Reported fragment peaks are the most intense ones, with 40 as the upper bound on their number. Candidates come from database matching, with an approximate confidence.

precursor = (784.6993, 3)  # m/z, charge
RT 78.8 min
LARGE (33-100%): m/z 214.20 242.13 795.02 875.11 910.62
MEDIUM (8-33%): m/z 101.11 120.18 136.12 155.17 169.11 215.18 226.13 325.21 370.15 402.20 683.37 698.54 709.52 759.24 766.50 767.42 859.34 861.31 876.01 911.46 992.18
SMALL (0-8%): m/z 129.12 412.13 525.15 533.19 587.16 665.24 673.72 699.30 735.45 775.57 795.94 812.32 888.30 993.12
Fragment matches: 101.11: a1, 129.12: b1, 136.12: imm(Y), 214.20: a2, 242.13: b2, 370.15: b3, 402.20: y3, 412.13: y10³⁺, 533.19: b4, 587.16: b5-NH3, 673.72: y11²⁺, 709.52: y12²⁺, 766.50: y13²⁺, 795.02: y14²⁺, 859.34: y7, 875.11: y15²⁺, 910.62: y16²⁺, 992.18: y17²⁺
Sequence: (cam)-ALQYAC(cam)GNALVC(cam)DNVEDARR, 0.85
Error: +0.6 ppm | Bond coverage: 12 of 19 | Observed mass: 2351.076 Da | Order not shown by the fragments: V11-D13, N14-D17, A18-R20

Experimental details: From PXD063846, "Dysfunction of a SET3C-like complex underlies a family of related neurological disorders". This one is from Mus musculus. Digestion of the proteins employed trypsin. The fragments were produced by HCD. MS2 resolution: low (0.5 m/z tolerance).